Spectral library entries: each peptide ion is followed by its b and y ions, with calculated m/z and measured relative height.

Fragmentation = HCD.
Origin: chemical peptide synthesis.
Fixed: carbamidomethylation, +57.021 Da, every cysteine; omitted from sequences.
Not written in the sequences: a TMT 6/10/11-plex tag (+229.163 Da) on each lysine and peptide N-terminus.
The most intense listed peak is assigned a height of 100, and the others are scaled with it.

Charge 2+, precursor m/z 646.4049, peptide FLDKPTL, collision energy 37
{605.350, 100} [b3];{687.460, 60} [y4];{377.239, 46} [b1];{481.807, 39} [b4²⁺]
{490.323, 19} [b2];{580.858, 15} [b6²⁺];{915.571, 12} [y6];{802.487, 11} [y5]
{330.202, 10} [y3];{530.334, 9} [b5²⁺];{233.150, 3} [y2];{962.608, 2} [b4]
{458.289, 1} [y6²⁺]

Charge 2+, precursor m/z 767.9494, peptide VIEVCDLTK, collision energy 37
{329.239, 100} [b1];{571.365, 85} [b3];{590.407, 70} [y3];{945.491, 70} [b6]
{376.276, 46} [y1];{442.323, 46} [b2];{865.465, 40} [y5];{1206.660, 40} [y8]
{477.323, 38} [y2];{670.434, 31} [b4];{964.534, 31} [y6];{1093.576, 30} [y7]
{705.434, 20} [y4];{1058.575, 16} [b7];{830.464, 11} [b5];{1159.623, 11} [b8]

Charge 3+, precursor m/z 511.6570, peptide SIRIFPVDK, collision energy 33
{579.348, 100} [b8²⁺];{376.276, 87} [y1];{687.424, 80} [y4];{491.303, 56} [y2]
{344.216, 52} [y4²⁺];{293.697, 46} [b3²⁺];{423.774, 35} [b5²⁺];{590.371, 22} [y3]
{521.834, 15} [b7²⁺];{417.750, 11} [y5²⁺];{430.286, 11} [b2];{608.884, 10} [y8²⁺]
{350.239, 9} [b4²⁺];{834.492, 9} [y5];{472.300, 8} [b6²⁺];{317.202, 6} [b1]
{552.342, 5} [y7²⁺];{947.576, 5} [y6];{846.540, 3} [b5]